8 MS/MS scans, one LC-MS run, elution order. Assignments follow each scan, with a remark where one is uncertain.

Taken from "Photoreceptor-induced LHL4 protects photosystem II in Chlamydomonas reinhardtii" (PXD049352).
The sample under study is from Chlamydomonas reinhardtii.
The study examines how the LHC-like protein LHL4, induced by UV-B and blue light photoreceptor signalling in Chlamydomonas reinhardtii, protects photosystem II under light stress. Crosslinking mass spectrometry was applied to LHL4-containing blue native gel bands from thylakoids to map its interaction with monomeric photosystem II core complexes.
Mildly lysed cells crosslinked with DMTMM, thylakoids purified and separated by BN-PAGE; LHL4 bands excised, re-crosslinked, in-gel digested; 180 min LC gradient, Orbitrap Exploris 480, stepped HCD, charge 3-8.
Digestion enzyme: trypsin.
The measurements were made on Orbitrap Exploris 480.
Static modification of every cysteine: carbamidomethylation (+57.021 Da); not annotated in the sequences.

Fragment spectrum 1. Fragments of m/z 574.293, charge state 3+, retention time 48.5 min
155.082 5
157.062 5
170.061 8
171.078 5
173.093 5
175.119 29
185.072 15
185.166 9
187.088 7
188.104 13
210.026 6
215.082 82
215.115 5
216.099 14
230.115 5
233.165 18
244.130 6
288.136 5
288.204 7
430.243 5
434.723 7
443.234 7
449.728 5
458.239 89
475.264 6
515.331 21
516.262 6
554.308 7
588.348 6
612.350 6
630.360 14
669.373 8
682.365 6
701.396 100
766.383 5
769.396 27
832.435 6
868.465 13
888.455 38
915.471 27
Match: ATQEIN(-nh3)NVVSQHELR
P(correct): 0.30
Lower-ranked matches: ATQEINN(-nh3)VVSQHELR, 0.30; ATQ(-nh3)EINNVVSQHELR, 0.10
Measured neutral mass: 1719.857 Da
Annotated peaks, taking the likeliest candidate:
155.082 5 "b2-H2O"
157.062 5 "n/a"
170.061 8 "n/a"
171.078 5 "n/a"
173.093 5 "b2"
175.119 29 "y1"
185.072 15 "n/a"
185.166 9 "n/a"
187.088 7 "n/a"
188.104 13 "n/a"
210.026 6 "n/a"
215.082 82 "n/a"
215.115 5 "n/a"
216.099 14 "n/a"
230.115 5 "n/a"
233.165 18 "n/a"
244.130 6 "n/a"
288.136 5 "n/a"
288.204 7 "y2"
430.243 5 "n/a"
434.723 7 "n/a"
443.234 7 "n/a"
449.728 5 "n/a"
458.239 89 "n/a"
475.264 6 "y8-H2O^2"
515.331 21 "n/a"
516.262 6 "n/a"
554.308 7 "y4"
588.348 6 "n/a"
612.350 6 "n/a"
630.360 14 "n/a"
669.373 8 "n/a"
682.365 6 "y5"
701.396 100 "n/a"
766.383 5 "y13-NH3^2"
769.396 27 "y6"
832.435 6 "n/a"
868.465 13 "y7"
888.455 38 "n/a"
915.471 27 "n/a"

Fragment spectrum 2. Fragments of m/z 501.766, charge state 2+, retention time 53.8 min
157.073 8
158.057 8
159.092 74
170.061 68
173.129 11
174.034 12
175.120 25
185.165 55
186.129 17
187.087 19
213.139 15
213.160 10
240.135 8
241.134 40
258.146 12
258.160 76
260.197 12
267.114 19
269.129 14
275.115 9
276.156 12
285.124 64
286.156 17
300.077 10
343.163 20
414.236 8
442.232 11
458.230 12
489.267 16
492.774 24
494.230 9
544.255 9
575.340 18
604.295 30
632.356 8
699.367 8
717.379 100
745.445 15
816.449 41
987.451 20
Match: WVIDNVEK
P(correct): 0.99
Lower-ranked matches: -
Matched intensity: 50%; Measured neutral mass: 1001.517 Da
Annotated peaks:
157.073 8 "n/a"
158.057 8 "n/a"
159.092 74 "imm W"
170.061 68 "n/a"
173.129 11 "n/a"
174.034 12 "n/a"
175.120 25 "n/a"
185.165 55 "internal VI-CO"
186.129 17 "n/a"
187.087 19 "n/a"
213.139 15 "n/a"
213.160 10 "internal VI"
240.135 8 "n/a"
241.134 40 "n/a"
258.146 12 "y2-H2O"
258.160 76 "a2"
260.197 12 "n/a"
267.114 19 "n/a"
269.129 14 "n/a"
275.115 9 "n/a"
276.156 12 "y2"
285.124 64 "n/a"
286.156 17 "b2"
300.077 10 "n/a"
343.163 20 "internal IDN"
414.236 8 "n/a"
442.232 11 "internal VIDN"
458.230 12 "n/a"
489.267 16 "y4"
492.774 24 "n/a"
494.230 9 "n/a"
544.255 9 "n/a"
575.340 18 "n/a"
604.295 30 "y5"
632.356 8 "n/a"
699.367 8 "y6-H2O"
717.379 100 "y6"
745.445 15 "n/a"
816.449 41 "y7"
987.451 20 "n/a"

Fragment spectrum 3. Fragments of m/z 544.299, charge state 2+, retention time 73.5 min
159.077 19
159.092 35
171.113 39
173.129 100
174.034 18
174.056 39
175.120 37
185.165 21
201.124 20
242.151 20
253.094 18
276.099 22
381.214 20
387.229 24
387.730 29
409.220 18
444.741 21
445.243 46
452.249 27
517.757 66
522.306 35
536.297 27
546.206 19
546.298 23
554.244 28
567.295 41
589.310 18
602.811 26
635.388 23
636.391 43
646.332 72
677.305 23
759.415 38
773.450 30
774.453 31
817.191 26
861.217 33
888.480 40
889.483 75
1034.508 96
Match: TVDHLLFSR
P(correct): 0.80
Lower-ranked matches: -
Measured neutral mass: 1086.583 Da
Annotated peaks:
159.077 19 "n/a"
159.092 35 "n/a"
171.113 39 "n/a"
173.129 100 "a2"
174.034 18 "n/a"
174.056 39 "n/a"
175.120 37 "y1"
185.165 21 "n/a"
201.124 20 "b2"
242.151 20 "n/a"
253.094 18 "n/a"
276.099 22 "n/a"
381.214 20 "n/a"
387.229 24 "n/a"
387.730 29 "n/a"
409.220 18 "y3"
444.741 21 "n/a"
445.243 46 "n/a"
452.249 27 "n/a"
517.757 66 "n/a"
522.306 35 "y4"
536.297 27 "n/a"
546.206 19 "n/a"
546.298 23 "n/a"
554.244 28 "n/a"
567.295 41 "n/a"
589.310 18 "n/a"
602.811 26 "n/a"
635.388 23 "y5"
636.391 43 "n/a"
646.332 72 "n/a"
677.305 23 "n/a"
759.415 38 "n/a"
773.450 30 "n/a"
774.453 31 "n/a"
817.191 26 "n/a"
861.217 33 "n/a"
888.480 40 "n/a"
889.483 75 "n/a"
1034.508 96 "n/a"

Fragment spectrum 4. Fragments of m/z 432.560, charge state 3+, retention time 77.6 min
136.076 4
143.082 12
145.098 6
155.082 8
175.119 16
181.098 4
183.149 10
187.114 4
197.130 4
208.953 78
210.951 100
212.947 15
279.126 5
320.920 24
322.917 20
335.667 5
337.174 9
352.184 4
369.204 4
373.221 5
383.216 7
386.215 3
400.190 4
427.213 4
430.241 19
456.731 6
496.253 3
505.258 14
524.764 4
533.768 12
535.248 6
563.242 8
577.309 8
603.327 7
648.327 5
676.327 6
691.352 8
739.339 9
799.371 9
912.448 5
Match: none found
Measured neutral mass: 1294.658 Da

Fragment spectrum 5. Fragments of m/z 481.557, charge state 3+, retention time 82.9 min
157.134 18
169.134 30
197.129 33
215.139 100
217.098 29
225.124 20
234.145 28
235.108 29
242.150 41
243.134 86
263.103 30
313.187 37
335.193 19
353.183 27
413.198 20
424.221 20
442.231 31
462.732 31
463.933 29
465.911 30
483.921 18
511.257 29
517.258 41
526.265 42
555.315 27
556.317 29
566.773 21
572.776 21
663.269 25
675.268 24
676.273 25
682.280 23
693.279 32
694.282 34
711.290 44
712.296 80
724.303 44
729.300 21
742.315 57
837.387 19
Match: FDEPVLSMRPLD with an aluminium ion in place of three protons (+23.958 Da) (unlocalised)
P(correct): 0.40
Lower-ranked matches: -
Measured neutral mass: 1441.649 Da
Annotated peaks:
157.134 18 "n/a"
169.134 30 "n/a"
197.129 33 "n/a"
215.139 100 "n/a"
217.098 29 "n/a"
225.124 20 "n/a"
234.145 28 "n/a"
235.108 29 "a2"
242.150 41 "n/a"
243.134 86 "n/a"
263.103 30 "b2"
313.187 37 "n/a"
335.193 19 "n/a"
353.183 27 "n/a"
413.198 20 "n/a"
424.221 20 "n/a"
442.231 31 "n/a"
462.732 31 "n/a"
463.933 29 "n/a"
465.911 30 "n/a"
483.921 18 "n/a"
511.257 29 "n/a"
517.258 41 "y9-H2O^2"
526.265 42 "y9^2"
555.315 27 "n/a"
556.317 29 "n/a"
566.773 21 "n/a"
572.776 21 "n/a"
663.269 25 "n/a"
675.268 24 "n/a"
676.273 25 "n/a"
682.280 23 "n/a"
693.279 32 "n/a"
694.282 34 "n/a"
711.290 44 "n/a"
712.296 80 "n/a"
724.303 44 "y6-H2O"
729.300 21 "n/a"
742.315 57 "y6"
837.387 19 "y7-H2O"

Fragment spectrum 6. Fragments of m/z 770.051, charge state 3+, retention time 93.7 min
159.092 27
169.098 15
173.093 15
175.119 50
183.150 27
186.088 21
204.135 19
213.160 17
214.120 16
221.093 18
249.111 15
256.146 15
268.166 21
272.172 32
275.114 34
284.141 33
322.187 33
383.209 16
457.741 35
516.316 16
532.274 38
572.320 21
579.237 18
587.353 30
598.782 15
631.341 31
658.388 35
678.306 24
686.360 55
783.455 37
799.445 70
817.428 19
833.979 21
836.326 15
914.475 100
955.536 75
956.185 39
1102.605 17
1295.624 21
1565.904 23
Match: TASGM(ox)ADWLAANFGVINSNVPR at M+1
P(correct): 0.70
Lower-ranked matches: TASGMADW(ox)LAANFGVINSNVPR at M+1, 0.15
Measured neutral mass: 2307.131 Da (M+1 peak)
Annotated peaks, taking the likeliest candidate:
159.092 27 "imm W"
169.098 15 "n/a"
173.093 15 "b2"
175.119 50 "y1"
183.150 27 "n/a"
186.088 21 "n/a"
204.135 19 "n/a"
213.160 17 "n/a"
214.120 16 "n/a"
221.093 18 "n/a"
249.111 15 "n/a"
256.146 15 "n/a"
268.166 21 "n/a"
272.172 32 "y2"
275.114 34 "n/a"
284.141 33 "n/a"
322.187 33 "n/a"
383.209 16 "n/a"
457.741 35 "n/a"
516.316 16 "n/a"
532.274 38 "n/a"
572.320 21 "y5"
579.237 18 "n/a"
587.353 30 "n/a"
598.782 15 "n/a"
631.341 31 "n/a"
658.388 35 "n/a"
678.306 24 "n/a"
686.360 55 "y6"
783.455 37 "n/a"
799.445 70 "y7"
817.428 19 "n/a"
833.979 21 "n/a"
836.326 15 "b8"
914.475 100 "n/a"
955.536 75 "y9"
956.185 39 "n/a"
1102.605 17 "y10"
1295.624 21 "n/a"
1565.904 23 "n/a"

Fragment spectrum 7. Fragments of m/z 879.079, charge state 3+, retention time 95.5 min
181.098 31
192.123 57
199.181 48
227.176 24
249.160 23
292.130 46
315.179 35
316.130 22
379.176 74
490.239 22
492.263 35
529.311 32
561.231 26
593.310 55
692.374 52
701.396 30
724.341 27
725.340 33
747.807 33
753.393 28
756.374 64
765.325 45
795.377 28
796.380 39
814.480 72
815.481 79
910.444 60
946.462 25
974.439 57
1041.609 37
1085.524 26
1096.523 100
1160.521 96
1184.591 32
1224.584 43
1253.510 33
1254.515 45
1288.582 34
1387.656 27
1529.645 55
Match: GGASGPVNISTSGVYQWW(diox)YTIGM(ox)R
P(correct): 0.40
Lower-ranked matches: -
Measured neutral mass: 2634.215 Da
Annotated peaks:
181.098 31 "n/a"
192.123 57 "n/a"
199.181 48 "n/a"
227.176 24 "n/a"
249.160 23 "n/a"
292.130 46 "n/a"
315.179 35 "y3-CH4SO"
316.130 22 "n/a"
379.176 74 "y3"
490.239 22 "n/a"
492.263 35 "y4"
529.311 32 "y5-CH4SO"
561.231 26 "n/a"
593.310 55 "y5"
692.374 52 "y6-CH4SO"
701.396 30 "n/a"
724.341 27 "n/a"
725.340 33 "n/a"
747.807 33 "n/a"
753.393 28 "b9"
756.374 64 "y6"
765.325 45 "n/a"
795.377 28 "n/a"
796.380 39 "n/a"
814.480 72 "n/a"
815.481 79 "n/a"
910.444 60 "y7-CH4SO"
946.462 25 "n/a"
974.439 57 "y7"
1041.609 37 "n/a"
1085.524 26 "b13"
1096.523 100 "y18-NH3^2"
1160.521 96 "y8"
1184.591 32 "b14"
1224.584 43 "y9-CH4SO"
1253.510 33 "n/a"
1254.515 45 "n/a"
1288.582 34 "y9"
1387.656 27 "n/a"
1529.645 55 "n/a"

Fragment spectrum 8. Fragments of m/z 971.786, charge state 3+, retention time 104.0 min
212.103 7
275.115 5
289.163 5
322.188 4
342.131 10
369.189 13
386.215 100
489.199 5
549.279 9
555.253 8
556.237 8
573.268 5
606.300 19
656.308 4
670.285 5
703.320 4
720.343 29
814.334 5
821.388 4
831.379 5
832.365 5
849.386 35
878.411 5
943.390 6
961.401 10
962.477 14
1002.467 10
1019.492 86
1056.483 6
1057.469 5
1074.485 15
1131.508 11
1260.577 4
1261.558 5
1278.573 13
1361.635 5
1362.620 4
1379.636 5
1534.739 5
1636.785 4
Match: no reliable match
Measured neutral mass: 2912.336 Da